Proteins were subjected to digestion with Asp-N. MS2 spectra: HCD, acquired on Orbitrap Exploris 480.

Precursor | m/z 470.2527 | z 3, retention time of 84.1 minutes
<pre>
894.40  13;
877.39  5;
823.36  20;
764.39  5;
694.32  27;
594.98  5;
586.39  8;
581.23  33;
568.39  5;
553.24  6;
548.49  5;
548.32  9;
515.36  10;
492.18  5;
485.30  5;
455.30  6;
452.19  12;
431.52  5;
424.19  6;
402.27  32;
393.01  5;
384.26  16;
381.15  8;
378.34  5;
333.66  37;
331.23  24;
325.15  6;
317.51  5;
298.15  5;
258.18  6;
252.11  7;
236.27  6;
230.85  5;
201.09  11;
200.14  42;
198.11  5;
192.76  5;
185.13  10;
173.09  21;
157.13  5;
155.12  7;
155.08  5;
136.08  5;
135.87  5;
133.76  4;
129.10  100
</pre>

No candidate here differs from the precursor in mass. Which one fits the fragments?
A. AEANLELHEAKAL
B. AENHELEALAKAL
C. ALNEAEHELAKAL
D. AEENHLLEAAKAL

B: AENHELEALAKAL. Matched b and y ion counts: 3 for A, 11 for B, 6 for C and 5 for D.

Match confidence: 0.99
Interpreted peaks: 331.23: y3, 402.27: y4, 515.36: y5, 258.18: y5^2, 586.39: y6, 201.09: b2, 452.19: b4, 581.23: b5, 694.32: b6, 823.36: b7, 894.40: b8, 185.13: y2-H2O, 384.26: y4-H2O, 173.09: a2, 424.19: a4, 553.24: a5, 381.15: ENH internal